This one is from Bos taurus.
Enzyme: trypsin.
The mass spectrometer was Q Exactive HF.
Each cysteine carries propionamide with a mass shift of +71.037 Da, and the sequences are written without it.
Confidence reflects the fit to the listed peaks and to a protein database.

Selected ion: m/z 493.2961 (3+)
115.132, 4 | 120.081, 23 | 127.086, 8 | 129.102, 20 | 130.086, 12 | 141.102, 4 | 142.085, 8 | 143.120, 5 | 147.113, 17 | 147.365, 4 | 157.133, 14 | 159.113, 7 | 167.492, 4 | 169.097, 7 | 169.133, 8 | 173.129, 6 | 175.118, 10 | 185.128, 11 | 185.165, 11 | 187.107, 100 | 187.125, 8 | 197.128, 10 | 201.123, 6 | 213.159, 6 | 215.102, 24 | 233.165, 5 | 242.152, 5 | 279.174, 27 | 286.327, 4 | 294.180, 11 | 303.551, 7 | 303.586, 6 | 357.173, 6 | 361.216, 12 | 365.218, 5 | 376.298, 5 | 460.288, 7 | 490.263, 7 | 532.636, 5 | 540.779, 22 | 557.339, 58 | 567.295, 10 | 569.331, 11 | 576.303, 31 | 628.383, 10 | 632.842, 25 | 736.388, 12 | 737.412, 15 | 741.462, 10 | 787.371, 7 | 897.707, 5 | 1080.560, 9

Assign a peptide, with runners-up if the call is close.
VLQLDPALAPVVSR, probability 99%

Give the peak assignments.
y1 at 175.12 | a2 at 185.17 | b2 at 213.16 | y5^2 at 279.17 | y3 at 361.22 | y4 at 460.29 | y5 at 557.34 | b5 at 569.33 | y6 at 628.38 | b7 at 737.41 | y7 at 741.46

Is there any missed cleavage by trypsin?
None.

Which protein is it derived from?
peptidylprolyl isomerase (AIP, Q3SZ99), residues 291 to 304.

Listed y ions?
y1, y3, y4, y5, y6 and y7.